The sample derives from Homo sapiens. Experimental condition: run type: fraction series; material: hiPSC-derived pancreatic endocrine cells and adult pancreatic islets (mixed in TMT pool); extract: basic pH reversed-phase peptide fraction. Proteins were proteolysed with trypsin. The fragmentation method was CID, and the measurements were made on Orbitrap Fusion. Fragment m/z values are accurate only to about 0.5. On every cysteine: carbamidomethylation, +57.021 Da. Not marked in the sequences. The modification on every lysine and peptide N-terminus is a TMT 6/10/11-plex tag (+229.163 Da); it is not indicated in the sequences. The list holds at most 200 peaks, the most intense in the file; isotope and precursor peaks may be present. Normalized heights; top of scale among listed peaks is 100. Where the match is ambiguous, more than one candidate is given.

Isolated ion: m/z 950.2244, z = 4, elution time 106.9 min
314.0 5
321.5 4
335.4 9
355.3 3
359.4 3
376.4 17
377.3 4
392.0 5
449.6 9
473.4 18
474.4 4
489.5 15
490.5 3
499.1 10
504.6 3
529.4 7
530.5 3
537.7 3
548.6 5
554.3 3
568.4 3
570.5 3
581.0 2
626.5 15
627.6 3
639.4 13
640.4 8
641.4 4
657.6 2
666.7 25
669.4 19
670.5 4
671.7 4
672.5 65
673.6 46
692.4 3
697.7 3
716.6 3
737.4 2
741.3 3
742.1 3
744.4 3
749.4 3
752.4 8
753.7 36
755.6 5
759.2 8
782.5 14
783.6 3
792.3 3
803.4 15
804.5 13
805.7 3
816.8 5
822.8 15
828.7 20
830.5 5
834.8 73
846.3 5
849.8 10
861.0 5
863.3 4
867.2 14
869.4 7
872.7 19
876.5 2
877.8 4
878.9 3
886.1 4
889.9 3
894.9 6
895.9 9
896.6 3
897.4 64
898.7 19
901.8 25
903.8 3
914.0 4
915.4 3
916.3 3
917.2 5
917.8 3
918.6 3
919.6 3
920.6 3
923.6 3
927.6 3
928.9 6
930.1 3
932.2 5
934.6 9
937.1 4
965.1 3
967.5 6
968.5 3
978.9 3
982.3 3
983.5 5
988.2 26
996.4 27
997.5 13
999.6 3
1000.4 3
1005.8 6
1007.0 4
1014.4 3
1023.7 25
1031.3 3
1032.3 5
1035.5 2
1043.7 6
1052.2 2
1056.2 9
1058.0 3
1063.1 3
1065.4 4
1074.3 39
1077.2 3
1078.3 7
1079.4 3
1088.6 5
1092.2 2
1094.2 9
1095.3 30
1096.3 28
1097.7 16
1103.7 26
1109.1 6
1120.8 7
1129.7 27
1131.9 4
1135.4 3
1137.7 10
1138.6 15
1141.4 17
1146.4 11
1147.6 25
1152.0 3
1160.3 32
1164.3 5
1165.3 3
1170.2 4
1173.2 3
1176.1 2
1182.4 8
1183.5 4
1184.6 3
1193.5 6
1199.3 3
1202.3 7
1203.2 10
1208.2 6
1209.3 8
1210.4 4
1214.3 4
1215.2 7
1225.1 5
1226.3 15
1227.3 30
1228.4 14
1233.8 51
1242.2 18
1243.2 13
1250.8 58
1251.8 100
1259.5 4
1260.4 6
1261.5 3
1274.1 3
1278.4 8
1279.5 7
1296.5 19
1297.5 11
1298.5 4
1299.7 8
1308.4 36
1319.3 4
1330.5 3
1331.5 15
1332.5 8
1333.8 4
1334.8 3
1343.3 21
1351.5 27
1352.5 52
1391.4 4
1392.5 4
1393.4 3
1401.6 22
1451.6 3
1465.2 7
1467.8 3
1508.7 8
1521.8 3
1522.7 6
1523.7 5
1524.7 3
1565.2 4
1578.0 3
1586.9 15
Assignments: 1160.3 y8; 1331.5 y10; 988.2 y16^2; 1023.7 y17^2; 1074.3 y18^2; 1137.7 y19^2; 1250.8 y21^2; 1308.4 y22^2; 1351.5 y23^2; 1401.6 y24^2; 934.6 y24^3; 897.4 b6; 996.4 b7; 1095.3 b8; 1182.4 b9; 1296.5 b10; 1522.7 b12; 1147.6 b19^2; 1233.8 b21^2; 1278.4 b10-H2O; 997.5 b7 M+1; 1183.5 b9 M+1; 1297.5 b10 M+1; 1332.5 y10 M+1; 1523.7 b12 M+1
ID: ENPVLDVVSNPEQTAGEERGDGNSGFNEHLK as its M+1 isotope
Confidence: 0.40
Could also be: ENPVLDVVSNPEQ[Deamidated]TAGEERGDGNSGFNEHLK, probability 0.30; ENPVLDVVSNPEQTAGEERGDGN[Deamidated]SGFNEHLK, probability 0.10; another sequence or form, probability 0.20
Neutral mass: 3796.868 Da (M+1 peak)